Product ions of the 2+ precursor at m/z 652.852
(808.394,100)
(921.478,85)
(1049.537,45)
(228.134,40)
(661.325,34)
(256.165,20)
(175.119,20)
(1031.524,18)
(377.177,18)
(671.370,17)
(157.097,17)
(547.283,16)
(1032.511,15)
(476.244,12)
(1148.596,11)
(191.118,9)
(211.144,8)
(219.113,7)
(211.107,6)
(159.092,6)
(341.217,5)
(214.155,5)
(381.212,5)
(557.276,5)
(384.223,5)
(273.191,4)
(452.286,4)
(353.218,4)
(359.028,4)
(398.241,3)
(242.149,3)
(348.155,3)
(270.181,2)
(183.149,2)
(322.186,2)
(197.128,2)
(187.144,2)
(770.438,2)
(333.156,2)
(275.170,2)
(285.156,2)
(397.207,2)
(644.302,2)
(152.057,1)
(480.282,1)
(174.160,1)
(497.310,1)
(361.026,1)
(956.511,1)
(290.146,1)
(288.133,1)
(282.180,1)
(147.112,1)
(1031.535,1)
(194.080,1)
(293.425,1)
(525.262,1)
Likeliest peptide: GVVQLFNAVSDR, probability 0.99
Molecular formula: C57H93N17O18
Calculated monoisotopic mass: 1303.6884 Da
From protein: RRP15-like protein (F53E10.6, P91318)
Protein positions: 107-118
Organism: Caenorhabditis elegans
Residues the ladder does not order: G1-V2
Annotated peaks: 157.097 (b2), 175.119 (y1), 214.155 (internal-QL-CO), 228.134 (internal-VQ), 242.149 (internal-QL), 256.165 (b3), 285.156 (internal-NAV), 290.146 (y2), 333.156 (internal-FNA), 341.217 (internal-VQL), 377.177 (y3), 384.223 (b4), 476.244 (y4), 480.282 (b5-NH3), 497.310 (b5), 547.283 (y5), 644.302 (y6-NH3), 661.325 (y6), 808.394 (y7), 921.478 (y8), 1031.524 (y9-H2O), 1032.511 (y9-NH3), 1049.537 (y9), 1148.596 (y10)

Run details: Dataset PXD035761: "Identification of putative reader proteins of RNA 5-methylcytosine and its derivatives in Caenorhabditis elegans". The sample was sourced from Caenorhabditis elegans. Experimental condition: material: whole worm lysate, RNA bait pulldown; time: gravid adult; medium: NGM plates with E. coli HB101. Cleavage enzyme: trypsin. The data come from Q Exactive. Multiply charged fragments may be listed at their singly charged m/z, since the data were charge-deconvoluted.